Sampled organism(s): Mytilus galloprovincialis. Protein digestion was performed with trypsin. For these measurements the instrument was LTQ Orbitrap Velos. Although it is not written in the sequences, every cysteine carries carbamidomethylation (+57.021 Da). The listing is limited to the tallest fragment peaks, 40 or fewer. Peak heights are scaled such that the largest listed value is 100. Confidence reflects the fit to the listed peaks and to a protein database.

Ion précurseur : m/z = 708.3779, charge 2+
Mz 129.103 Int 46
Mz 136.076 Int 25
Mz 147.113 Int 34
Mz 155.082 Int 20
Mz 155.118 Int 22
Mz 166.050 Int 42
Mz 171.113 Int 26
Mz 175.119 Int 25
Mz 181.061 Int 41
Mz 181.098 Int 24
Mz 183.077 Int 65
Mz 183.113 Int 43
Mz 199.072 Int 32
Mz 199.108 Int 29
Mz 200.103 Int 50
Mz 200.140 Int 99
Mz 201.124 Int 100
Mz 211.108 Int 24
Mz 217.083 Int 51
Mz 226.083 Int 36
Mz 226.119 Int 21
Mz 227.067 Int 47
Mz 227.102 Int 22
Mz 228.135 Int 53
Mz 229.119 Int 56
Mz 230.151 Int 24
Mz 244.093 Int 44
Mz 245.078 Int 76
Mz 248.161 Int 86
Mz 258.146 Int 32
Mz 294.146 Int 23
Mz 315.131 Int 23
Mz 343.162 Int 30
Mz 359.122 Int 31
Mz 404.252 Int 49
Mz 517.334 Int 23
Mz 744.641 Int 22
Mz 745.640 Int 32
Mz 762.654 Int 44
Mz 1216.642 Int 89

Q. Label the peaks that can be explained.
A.
m/z 1216.642: y(11)
m/z 248.161: y(2)
m/z 183.077: b(2)-17
m/z 200.103: b(2)
m/z 404.252: y(4)
m/z 129.103: y(1)-18
m/z 147.113: y(1)
m/z 258.146: int GVT
m/z 359.122: int DEN
m/z 343.162: int NID
m/z 230.151: y(2)-18
m/z 517.334: y(5)
m/z 315.131: b(3)

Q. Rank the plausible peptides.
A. AQDENIDIIGVTK
Confidence: secure

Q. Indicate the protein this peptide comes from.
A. Large subunit ribosomal protein L3e (MGAL_10B086701, A0A8B6D622), residues 214 to 226.